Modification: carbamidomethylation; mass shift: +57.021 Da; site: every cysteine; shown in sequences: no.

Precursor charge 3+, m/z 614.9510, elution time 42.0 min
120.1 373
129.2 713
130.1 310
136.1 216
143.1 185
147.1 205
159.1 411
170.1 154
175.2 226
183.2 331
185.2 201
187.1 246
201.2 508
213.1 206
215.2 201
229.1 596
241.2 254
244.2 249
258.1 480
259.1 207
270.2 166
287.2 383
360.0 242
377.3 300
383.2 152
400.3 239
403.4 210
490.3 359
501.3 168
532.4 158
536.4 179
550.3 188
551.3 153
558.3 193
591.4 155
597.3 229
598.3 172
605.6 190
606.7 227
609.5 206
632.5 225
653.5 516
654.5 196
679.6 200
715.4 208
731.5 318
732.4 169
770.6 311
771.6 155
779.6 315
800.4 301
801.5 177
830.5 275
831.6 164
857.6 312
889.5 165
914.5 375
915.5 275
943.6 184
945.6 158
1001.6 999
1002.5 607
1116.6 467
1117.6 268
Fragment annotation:
120.1  imm. F
129.2  y1-H2O+
147.1  y1+
159.1  imm. W
258.1  a2+
377.3  b7-H2O++
400.3  y6++
591.4  b10++ or y4+
679.6  y11++
779.6  y13++
Assignment: WVEAIGDSWHAHCFK
Estimated confidence: 90%
Formula: C85H115N23O22S
Mass error: +0.2 ppm
Share of listed intensity explained: 19%
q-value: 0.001
Source protein: Uncharacterized protein (A0A913WTC2)
Residues: 533-547
Taxon: Exaiptasia diaphana

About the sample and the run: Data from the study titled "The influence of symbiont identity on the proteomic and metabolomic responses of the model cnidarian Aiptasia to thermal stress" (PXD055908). This one is from Exaiptasia diaphana. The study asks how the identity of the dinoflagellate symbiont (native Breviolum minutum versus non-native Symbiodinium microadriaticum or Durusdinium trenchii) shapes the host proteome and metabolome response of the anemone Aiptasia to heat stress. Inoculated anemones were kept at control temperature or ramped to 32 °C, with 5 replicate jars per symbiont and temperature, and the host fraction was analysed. Sample conditions: material: host tissue fraction (symbionts removed). Digestion protease: trypsin. Precursors were fragmented using HCD; instrument: Orbitrap Fusion Lumos. The fragment scans are low resolution (about ±0.5 m/z).